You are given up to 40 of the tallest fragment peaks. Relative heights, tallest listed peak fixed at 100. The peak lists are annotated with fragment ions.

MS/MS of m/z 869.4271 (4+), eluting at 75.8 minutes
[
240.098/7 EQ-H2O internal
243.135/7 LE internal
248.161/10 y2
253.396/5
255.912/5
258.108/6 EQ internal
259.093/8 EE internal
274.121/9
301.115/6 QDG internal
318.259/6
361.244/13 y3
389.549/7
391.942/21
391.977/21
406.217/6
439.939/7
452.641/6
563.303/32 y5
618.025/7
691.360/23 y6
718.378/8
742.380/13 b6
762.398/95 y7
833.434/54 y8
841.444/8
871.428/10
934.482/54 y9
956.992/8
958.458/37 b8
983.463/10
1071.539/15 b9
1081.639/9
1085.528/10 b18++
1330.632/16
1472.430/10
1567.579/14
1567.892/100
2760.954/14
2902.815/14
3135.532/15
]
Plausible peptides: {"SRQQLESELEEVVDRLEEQDGATAAQSDLTK": "90%"}
Mods: none
Calculated monoisotopic mass: 3473.6758 Da
Matched intensity: 54%
Measured neutral mass: 3473.679 Da
Stretches of unproven order: S1-E6, S7-E8, E10-E18, Q19-A22, S27-D28, T30-K31

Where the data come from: The sample was taken from Schistosoma mansoni. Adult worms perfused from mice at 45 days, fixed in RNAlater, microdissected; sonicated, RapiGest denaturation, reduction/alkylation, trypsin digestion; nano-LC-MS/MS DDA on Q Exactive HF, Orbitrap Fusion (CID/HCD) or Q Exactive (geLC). Recorded for this sample: material: esophageal fragment; time: adult, 45 days after mouse infection. Protease: trypsin.